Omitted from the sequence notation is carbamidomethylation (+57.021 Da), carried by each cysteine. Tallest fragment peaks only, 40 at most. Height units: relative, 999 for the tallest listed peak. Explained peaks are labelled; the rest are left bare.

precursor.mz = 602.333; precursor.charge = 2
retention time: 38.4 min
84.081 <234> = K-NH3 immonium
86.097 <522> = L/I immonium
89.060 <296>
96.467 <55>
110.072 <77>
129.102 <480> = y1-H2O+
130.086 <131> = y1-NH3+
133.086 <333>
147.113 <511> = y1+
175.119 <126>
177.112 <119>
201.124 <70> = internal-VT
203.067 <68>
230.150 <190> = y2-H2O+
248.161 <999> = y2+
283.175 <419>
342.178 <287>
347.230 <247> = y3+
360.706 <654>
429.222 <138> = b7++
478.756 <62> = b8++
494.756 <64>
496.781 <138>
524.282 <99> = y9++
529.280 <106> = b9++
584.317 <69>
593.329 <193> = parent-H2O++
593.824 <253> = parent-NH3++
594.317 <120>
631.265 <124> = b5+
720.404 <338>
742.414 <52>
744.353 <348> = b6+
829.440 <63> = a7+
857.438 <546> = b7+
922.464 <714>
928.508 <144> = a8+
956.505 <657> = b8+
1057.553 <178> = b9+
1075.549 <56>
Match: REESELLVTK
Posterior probability: 0.50
Runners-up: REESEIIVTK, 0.50

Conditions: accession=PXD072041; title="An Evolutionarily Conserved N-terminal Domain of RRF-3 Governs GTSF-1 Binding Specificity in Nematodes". Species in the dataset: Caenorhabditis briggsae and Pristionchus pacificus. The peptides come from proteins digested with trypsin. Instrument used: Q Exactive Plus. Fragmentation used: HCD.